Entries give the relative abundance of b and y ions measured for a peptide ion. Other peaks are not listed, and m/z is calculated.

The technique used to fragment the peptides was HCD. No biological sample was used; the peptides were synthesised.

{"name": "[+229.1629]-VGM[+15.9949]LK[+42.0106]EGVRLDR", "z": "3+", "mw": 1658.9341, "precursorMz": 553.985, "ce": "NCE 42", "mz_values": [175.119, 280.169, 290.146, 329.239, 329.703, 358.214, 386.260, 403.230, 422.735, 507.788, 559.331, 564.330, 646.380, 715.421, 743.418, 816.485, 844.464], "intensity_values": [100, 2, 7, 17, 2, 49, 21, 15, 3, 8, 5, 13, 3, 3, 2, 1, 1], "label": ["y_1", "y_4(2+)", "y_2", "b_1", "y_5(2+)", "y_6(2+)", "b_2", "y_3", "y_7(2+)", "y_8(2+)", "y_4", "y_9(2+)", "b_4", "y_6", "b_11(2+)", "b_5", "y_7"]}

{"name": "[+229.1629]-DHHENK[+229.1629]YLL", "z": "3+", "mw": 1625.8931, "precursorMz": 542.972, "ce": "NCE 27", "mz_values": [310.161, 345.197, 374.682, 482.256, 573.329, 641.859, 879.550, 1008.593], "intensity_values": [40, 100, 60, 60, 60, 100, 40, 20], "label": ["b_3(2+)", "b_1", "b_4(2+)", "b_2", "y_7(2+)", "y_8(2+)", "y_5", "y_6"]}

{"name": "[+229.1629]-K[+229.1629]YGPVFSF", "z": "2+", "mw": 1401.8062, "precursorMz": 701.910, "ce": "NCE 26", "mz_values": [166.086, 253.118, 400.187, 452.786, 502.321, 575.855, 587.428, 596.308, 619.371, 653.329, 750.491, 807.513, 816.393, 1003.634, 1150.703, 1237.734], "intensity_values": [4, 9, 4, 5, 79, 100, 13, 4, 79, 3, 9, 9, 3, 14, 6, 1], "label": ["y_1", "y_2", "y_3", "b_4(2+)", "b_5(2+)", "b_6(2+)", "b_1", "y_5", "b_7(2+)", "y_6", "b_2", "b_3", "y_7", "b_5", "b_6", "b_7"]}

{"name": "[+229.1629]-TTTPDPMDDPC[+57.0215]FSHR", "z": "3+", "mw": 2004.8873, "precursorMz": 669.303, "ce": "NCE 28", "mz_values": [175.119, 312.178, 331.218, 353.658, 399.210, 402.185, 432.266, 459.698, 517.211, 533.313, 546.278, 582.732, 631.258, 706.309, 737.298, 745.393, 803.362, 842.446, 918.389, 973.486, 1033.416, 1088.513, 1164.456, 1203.540, 1261.509], "intensity_values": [10, 4, 3, 2, 9, 59, 4, 8, 4, 35, 9, 2, 57, 10, 2, 100, 47, 3, 9, 2, 18, 3, 4, 8, 4], "label": ["y_1", "y_2", "b_1", "y_5(2+)", "y_3", "y_6(2+)", "b_2", "y_7(2+)", "y_8(2+)", "b_3", "y_4", "y_9(2+)", "y_10(2+)", "y_5", "y_12(2+)", "b_5", "y_6", "b_6", "y_7", "b_7", "y_8", "b_8", "y_9", "b_9", "y_10"]}

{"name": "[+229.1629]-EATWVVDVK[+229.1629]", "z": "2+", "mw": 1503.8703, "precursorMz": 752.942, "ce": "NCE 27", "mz_values": [359.213, 376.276, 430.250, 475.344, 531.298, 590.371, 689.440, 717.377, 788.508, 816.445, 915.514, 974.587, 1030.541, 1075.635, 1129.609, 1146.672], "intensity_values": [26, 27, 22, 100, 28, 26, 33, 28, 26, 34, 19, 18, 67, 14, 11, 14], "label": ["b_1", "y_1", "b_2", "y_2", "b_3", "y_3", "y_4", "b_4", "y_5", "b_5", "b_6", "y_6", "b_7", "y_7", "b_8", "y_8"]}

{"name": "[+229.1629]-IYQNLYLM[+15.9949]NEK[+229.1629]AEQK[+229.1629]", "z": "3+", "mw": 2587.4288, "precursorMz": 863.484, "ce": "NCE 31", "mz_values": [343.254, 376.276, 504.334, 506.318, 531.340, 595.861, 633.377, 634.376, 652.882, 704.414, 726.400, 748.419, 782.942, 861.503, 943.018, 978.037, 978.537, 1024.567, 1042.067, 1043.058, 1123.598, 1137.651, 1304.757], "intensity_values": [100, 100, 33, 33, 44, 11, 22, 22, 33, 33, 22, 33, 22, 44, 22, 22, 33, 44, 22, 33, 67, 22, 11], "label": ["b_1", "y_1", "y_2", "b_2", "y_5(2+)", "y_6(2+)", "y_3", "b_3", "y_7(2+)", "y_4", "y_8(2+)", "b_4", "y_9(2+)", "b_5", "b_11(2+)", "y_12(2+)", "b_12(2+)", "b_6", "y_13(2+)", "b_13(2+)", "y_14(2+)", "b_7", "y_7"]}

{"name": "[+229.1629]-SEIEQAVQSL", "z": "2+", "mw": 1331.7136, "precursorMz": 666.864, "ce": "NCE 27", "mz_values": [132.102, 219.134, 347.193, 446.261, 559.329, 645.357, 688.371, 816.430, 887.467, 986.536, 1114.594], "intensity_values": [11, 26, 31, 7, 14, 5, 20, 30, 100, 98, 18], "label": ["y_1", "y_2", "y_3", "y_4", "b_3", "y_6", "b_4", "b_5", "b_6", "b_7", "b_8"]}

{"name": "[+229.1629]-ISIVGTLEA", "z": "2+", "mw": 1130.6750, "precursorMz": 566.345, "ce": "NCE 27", "mz_values": [219.098, 332.182, 543.370, 642.439, 699.460, 800.508, 913.592, 1042.635], "intensity_values": [18, 7, 20, 38, 24, 100, 56, 3], "label": ["y_2", "y_3", "b_3", "b_4", "b_5", "b_6", "b_7", "b_8"]}

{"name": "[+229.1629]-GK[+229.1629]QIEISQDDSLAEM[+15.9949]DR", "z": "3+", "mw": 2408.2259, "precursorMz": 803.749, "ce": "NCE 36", "mz_values": [175.119, 287.192, 290.146, 322.728, 386.758, 437.181, 443.300, 507.821, 564.363, 566.224, 607.879, 637.261, 644.450, 671.908, 729.422, 772.508, 786.935, 830.451, 837.377, 885.592, 886.993, 922.512, 952.404, 987.033, 1014.635, 1067.431, 1118.064, 1195.490, 1214.751, 1282.522, 1395.606, 1524.648], "intensity_values": [39, 2, 5, 5, 20, 5, 22, 100, 38, 3, 20, 5, 2, 11, 30, 2, 42, 27, 10, 4, 13, 13, 7, 8, 11, 5, 4, 2, 3, 8, 3, 2], "label": ["y_1", "b_1", "y_2", "b_2(2+)", "b_3(2+)", "y_3", "b_4(2+)", "b_5(2+)", "b_6(2+)", "y_4", "b_7(2+)", "y_5", "b_2", "b_8(2+)", "b_9(2+)", "b_3", "b_10(2+)", "b_11(2+)", "y_7", "b_4", "b_12(2+)", "b_13(2+)", "y_8", "b_14(2+)", "b_5", "y_9", "b_16(2+)", "y_10", "b_7", "y_11", "y_12", "y_13"]}